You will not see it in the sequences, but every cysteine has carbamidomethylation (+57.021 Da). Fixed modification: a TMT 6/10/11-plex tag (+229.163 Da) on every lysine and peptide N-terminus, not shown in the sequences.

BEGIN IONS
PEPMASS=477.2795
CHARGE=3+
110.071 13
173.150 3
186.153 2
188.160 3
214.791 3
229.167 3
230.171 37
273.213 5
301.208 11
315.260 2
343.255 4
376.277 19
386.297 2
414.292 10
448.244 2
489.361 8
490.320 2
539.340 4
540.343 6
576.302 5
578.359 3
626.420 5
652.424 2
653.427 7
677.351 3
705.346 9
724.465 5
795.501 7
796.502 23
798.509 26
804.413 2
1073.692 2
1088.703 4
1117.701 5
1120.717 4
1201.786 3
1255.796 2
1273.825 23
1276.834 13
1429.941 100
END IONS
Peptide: SMQEVHIK
Probability: 99%
Chemical formula: C57[13C]8H110N14[15N]2O17S
Matched intensity: 26%
Cleavages seen: 6 of 7
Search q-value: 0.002
Species: Homo sapiens
Observed mass: 1428.817 Da
Residues the ladder does not order: S1-M2
What each peak is:
Imm-H 110.071
intact tag 230.171
y1 376.277
b2 448.244
y2 489.361
b3 576.302
y3 626.420
a4 677.351
b4 705.346
b5 804.413

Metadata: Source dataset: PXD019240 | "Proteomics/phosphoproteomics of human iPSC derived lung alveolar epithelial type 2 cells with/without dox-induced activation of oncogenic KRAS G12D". The sample was taken from Homo sapiens. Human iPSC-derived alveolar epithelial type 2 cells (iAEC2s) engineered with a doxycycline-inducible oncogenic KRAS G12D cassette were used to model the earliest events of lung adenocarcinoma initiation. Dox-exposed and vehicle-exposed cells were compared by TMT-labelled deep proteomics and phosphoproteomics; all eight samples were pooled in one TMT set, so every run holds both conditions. Sample conditions: strain: iPSC line with NKX2-1 GFP and SFTPC tdTomato reporters; material: iPSC-derived alveolar epithelial type 2 cells; genotype: doxycycline-inducible KRAS G12D in AAVS1; extract: whole proteome; tmt mix: doxycycline vs vehicle. Proteolysis: trypsin. The spectra were recorded on Q Exactive HF-X. The software merged each recognised isotope cluster into one peak at charge 1.